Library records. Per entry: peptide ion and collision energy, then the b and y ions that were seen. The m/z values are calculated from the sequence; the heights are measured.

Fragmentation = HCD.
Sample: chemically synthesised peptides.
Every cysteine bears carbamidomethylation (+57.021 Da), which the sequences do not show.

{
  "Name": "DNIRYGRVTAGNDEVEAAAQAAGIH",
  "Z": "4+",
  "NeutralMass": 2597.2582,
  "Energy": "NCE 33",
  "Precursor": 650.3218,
  "msms": [[156.077, 6601, "y1+"], [230.077, 100, "b2+"], [269.161, 500, "y2+"], [298.661, 200, "y6++"], [326.182, 1500, "y3+"], [334.180, 300, "y7++"], [343.161, 300, "b3+"], [397.219, 1600, "y4+"], [468.257, 2300, "y5+"], [478.236, 100, "b13+++"], [499.262, 100, "b4+"], [521.250, 200, "b14+++"], [538.286, 200, "b9++"], [554.273, 200, "b15+++"], [573.804, 100, "b10++"], [596.315, 1000, "y6+"], [602.315, 300, "b11++"], [641.307, 600, "y13++"], [644.645, 400, "b18+++"], [659.337, 1200, "b12++"], [667.352, 1999, "y7+"], [716.850, 5400, "b13++"], [734.689, 300, "b21+++"], [738.389, 1300, "y8+"], [781.371, 9999, "b14++"], [790.403, 800, "y23+++"], [809.426, 1000, "y9+"], [830.906, 3798, "b15++"], [895.427, 4399, "b16++"], [930.945, 1899, "b17++"], [938.469, 600, "y10+"], [966.464, 1000, "b18++"], [1001.982, 500, "b19++"]]
}

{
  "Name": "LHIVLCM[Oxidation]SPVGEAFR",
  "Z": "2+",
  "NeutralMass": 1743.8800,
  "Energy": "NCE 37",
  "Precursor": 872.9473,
  "msms": [[175.119, 1300, "y1+"], [251.150, 9999, "b2+"], [322.187, 100, "y2+"], [364.234, 5800, "b3+"], [393.224, 800, "y3+"], [463.303, 1100, "b4+"], [576.387, 300, "b5+"], [579.289, 400, "y5+"], [775.410, 1300, "y7+"], [816.405, 100, "y14++"], [862.442, 1000, "y8+"], [1009.477, 100, "y9+"], [1169.508, 600, "y10+"], [1282.592, 600, "y11+"], [1381.660, 500, "y12+"], [1494.744, 300, "y13+"]]
}

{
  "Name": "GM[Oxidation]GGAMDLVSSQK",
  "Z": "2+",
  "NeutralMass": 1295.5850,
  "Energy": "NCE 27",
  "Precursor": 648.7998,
  "msms": [[147.113, 500, "y1+"], [205.064, 3100, "b2+"], [262.086, 900, "b3+"], [275.171, 400, "y2+"], [319.107, 500, "b4+"], [362.203, 1100, "y3+"], [390.144, 1000, "b5+"], [449.235, 4599, "y4+"], [454.231, 300, "y8++"], [489.750, 100, "y9++"], [521.185, 400, "b6+"], [546.771, 200, "y11++"], [548.304, 1999, "y5+"], [620.289, 700, "y12++"], [636.212, 300, "b7+"], [661.388, 1500, "y6+"], [749.296, 400, "b8+"], [776.415, 3401, "y7+"], [848.364, 400, "b9+"], [907.455, 3798, "y8+"], [935.396, 100, "b10+"], [978.492, 1400, "y9+"], [1035.514, 1600, "y10+"], [1092.535, 9999, "y11+"]]
}

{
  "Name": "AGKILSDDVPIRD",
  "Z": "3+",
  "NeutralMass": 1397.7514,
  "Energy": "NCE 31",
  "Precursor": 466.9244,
  "msms": [[250.645, 3401, "y4++"], [257.161, 400, "b3+"], [290.146, 300, "y2+"], [343.198, 100, "b7++"], [370.245, 900, "b4+"], [400.711, 400, "b8++"], [403.230, 1100, "y3+"], [483.329, 800, "b5+"], [500.283, 9999, "y4+"], [570.361, 200, "b6+"], [599.351, 300, "y5+"], [685.388, 300, "b7+"], [714.378, 200, "y6+"], [800.415, 2700, "b8+"], [899.483, 100, "b9+"]]
}

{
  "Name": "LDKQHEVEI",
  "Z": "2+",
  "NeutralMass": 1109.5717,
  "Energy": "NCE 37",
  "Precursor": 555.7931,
  "msms": [[132.102, 6039, "y1+"], [229.118, 7167, "b2+"], [261.145, 1510, "y2+"], [311.669, 3584, "b5++"], [376.190, 9999, "b6++"], [425.725, 3020, "b7++"], [485.272, 2264, "b4+"], [499.251, 944, "y8++"], [622.331, 8114, "b5+"], [626.314, 1698, "y5+"], [751.373, 9057, "b6+"], [850.442, 2641, "b7+"], [882.468, 1510, "y7+"], [979.484, 2452, "b8+"], [997.495, 2264, "y8+"]]
}

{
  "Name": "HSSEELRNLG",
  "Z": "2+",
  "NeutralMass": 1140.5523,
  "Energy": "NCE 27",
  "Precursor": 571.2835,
  "msms": [[225.098, 6401, "b2+"], [312.130, 300, "b3+"], [420.204, 300, "b7++"], [441.173, 500, "b4+"], [459.267, 400, "y4+"], [477.225, 800, "b8++"], [533.767, 2800, "b9++"], [570.215, 1100, "b5+"], [572.352, 1899, "y5+"], [683.299, 300, "b6+"], [701.394, 1000, "y6+"], [830.437, 1200, "y7+"], [839.401, 200, "b7+"], [917.469, 8798, "y8+"], [1004.501, 9999, "y9+"]]
}

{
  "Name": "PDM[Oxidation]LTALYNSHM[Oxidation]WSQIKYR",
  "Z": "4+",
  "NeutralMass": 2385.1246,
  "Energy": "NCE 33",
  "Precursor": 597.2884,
  "msms": [[175.119, 3332, "y1+"], [213.087, 6664, "b2+"], [338.182, 4167, "y2+"], [360.122, 8334, "b3+"], [466.277, 7499, "y3+"], [473.206, 3332, "b4+"], [490.769, 1666, "y7++"], [543.593, 1666, "y12+++"], [564.287, 3332, "y8++"], [574.254, 1666, "b5+"], [579.361, 5834, "y4+"], [581.287, 6664, "y13+++"], [632.816, 5834, "y9++"], [645.291, 7499, "b6+"], [676.332, 5834, "y10++"], [707.420, 2500, "y5+"], [725.356, 1666, "y17+++"], [733.354, 8334, "y11++"], [758.375, 3332, "b7+"], [794.452, 5000, "y6+"], [814.886, 9999, "y12++"], [871.428, 5000, "y13++"], [906.946, 5000, "y14++"], [957.470, 4167, "y15++"], [980.531, 5834, "y7+"], [1014.012, 1666, "y16++"], [1127.567, 1666, "y8+"]]
}